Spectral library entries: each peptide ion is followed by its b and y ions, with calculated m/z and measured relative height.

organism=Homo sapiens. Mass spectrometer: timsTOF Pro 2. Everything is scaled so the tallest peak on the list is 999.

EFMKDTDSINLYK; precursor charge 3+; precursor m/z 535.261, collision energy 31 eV
277.118 392 b2
310.176 696 y2
423.260 918 y3
534.239 215 b9²⁺
536.254 444 b4
537.303 999 y4
598.812 866 y10²⁺
650.387 703 y5
651.281 163 b5
664.332 400 y11²⁺
729.334 363 b12²⁺
737.419 370 y6
752.328 503 b6
852.446 518 y7
867.355 444 b7
953.494 355 y8
954.387 370 b8
1068.521 414 y9

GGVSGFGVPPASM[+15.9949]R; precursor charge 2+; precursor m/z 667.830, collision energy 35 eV
358.172 727 b5
480.223 524 y4
505.241 882 b6
661.330 815 b8
674.329 999 y6
773.397 184 y7
830.419 931 y8
926.473 252 b11
977.487 340 y9
1034.509 592 y10
1121.541 194 y11
1160.541 320 b13

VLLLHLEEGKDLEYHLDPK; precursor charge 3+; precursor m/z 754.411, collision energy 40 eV
213.160 511 b2
244.166 725 y2
326.244 434 b3
439.328 65 b4
507.766 380 y8²⁺
576.387 333 b5
609.336 321 y5
624.353 500 b11²⁺
629.327 119 y10²⁺
680.895 54 b12²⁺
689.471 505 b6
722.359 719 y12²⁺
745.417 511 b13²⁺
772.399 113 y6
818.513 196 b7
826.948 785 b14²⁺
901.441 59 y7
911.952 309 y15²⁺
947.556 268 b8
952.020 54 b16²⁺
968.494 387 y16²⁺
1004.578 565 b9
1009.533 999 b17²⁺
1014.525 262 y8
1025.036 928 y17²⁺
1081.578 244 y18²⁺
1129.552 333 y9
1132.672 452 b10
1247.699 291 b11
1443.711 262 y12
1652.889 54 b14

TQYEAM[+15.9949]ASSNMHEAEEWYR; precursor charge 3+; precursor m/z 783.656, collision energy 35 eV
230.114 322 b2
338.182 547 y2
393.177 68 b3
522.219 561 b4
524.262 472 y3
560.246 431 y8²⁺
593.257 664 b5
653.304 294 y4
684.271 739 b12²⁺
726.304 684 y11²⁺
740.292 349 b6
769.820 671 y12²⁺
784.311 766 b14²⁺
805.339 513 y13²⁺
811.329 308 b7
853.384 280 y6
878.856 999 y14²⁺
914.375 465 y15²⁺
978.896 725 y16²⁺
982.427 329 y7
1060.428 924 y17²⁺
1119.485 205 y8
1451.601 691 y11

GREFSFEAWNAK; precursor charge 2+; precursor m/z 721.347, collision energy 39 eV
332.193 90 y3
518.272 599 y4
589.309 909 y5
718.352 999 y6
724.341 450 b6
853.384 360 b7
865.420 480 y7
924.421 609 b8
1110.500 380 b9
1224.543 500 b10
1295.580 809 b11

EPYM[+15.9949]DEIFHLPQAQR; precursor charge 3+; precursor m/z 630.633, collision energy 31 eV
300.167 798 y5²⁺
425.238 812 y7²⁺
502.273 264 y4
555.314 999 y9²⁺
599.326 583 y5
619.836 472 y10²⁺
677.349 368 y11²⁺
712.410 166 y6
750.867 923 y12²⁺
832.398 402 y13²⁺
849.469 583 y7
894.355 437 b7
1041.423 527 b8

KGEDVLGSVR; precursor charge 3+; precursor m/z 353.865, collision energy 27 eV
274.187 522 y2
315.166 206 b3
418.241 586 y4
430.193 999 b4
529.262 303 b5
531.325 309 y5